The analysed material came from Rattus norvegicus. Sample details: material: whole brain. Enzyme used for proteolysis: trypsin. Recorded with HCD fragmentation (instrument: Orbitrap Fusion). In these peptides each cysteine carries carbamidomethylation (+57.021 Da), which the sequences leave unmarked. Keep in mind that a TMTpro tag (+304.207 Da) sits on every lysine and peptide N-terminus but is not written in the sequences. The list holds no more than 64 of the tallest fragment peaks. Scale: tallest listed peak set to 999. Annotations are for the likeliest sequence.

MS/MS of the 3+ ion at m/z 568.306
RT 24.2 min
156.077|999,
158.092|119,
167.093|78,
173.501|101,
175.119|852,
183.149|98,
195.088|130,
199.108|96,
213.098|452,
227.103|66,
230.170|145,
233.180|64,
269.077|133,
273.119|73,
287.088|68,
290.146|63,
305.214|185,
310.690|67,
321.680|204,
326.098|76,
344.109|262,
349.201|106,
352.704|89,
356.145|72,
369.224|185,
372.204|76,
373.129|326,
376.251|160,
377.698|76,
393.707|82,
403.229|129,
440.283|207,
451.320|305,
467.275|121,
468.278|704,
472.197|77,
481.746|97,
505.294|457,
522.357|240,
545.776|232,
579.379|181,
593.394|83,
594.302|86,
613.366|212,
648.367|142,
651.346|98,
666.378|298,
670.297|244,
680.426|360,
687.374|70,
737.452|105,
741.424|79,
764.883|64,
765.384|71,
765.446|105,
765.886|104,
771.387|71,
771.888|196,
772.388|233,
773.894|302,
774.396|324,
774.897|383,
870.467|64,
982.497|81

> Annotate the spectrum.
175.119 y1 +R, 290.146 y2 +D, 403.229 y3 +L, 613.366 y5 +PL, 741.424 y6 +Q, 870.467 y7 +E, 376.251 b1 +A, 352.704 b4^2 +GRD, 481.746 b6^2 +EE, 545.776 b7^2 +Q, 594.302 b8^2 +P, 158.092 y1-NH3, 273.119 y2-NH3, 687.374 b4-NH3, 305.214 intact tag

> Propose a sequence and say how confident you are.
* AGRDEEQPLLDR [99%]

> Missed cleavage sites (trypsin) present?
1, C-terminal to R3.

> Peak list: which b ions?
b1, b4, b6, b7 and b8.

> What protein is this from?
Sad1 and UNC84 domain containing 1 (Sun1, A0A8I6APF3), residues 629 to 640.

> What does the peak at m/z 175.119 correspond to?
m/z 175.119 is y1: the last residue (R), charge 1+.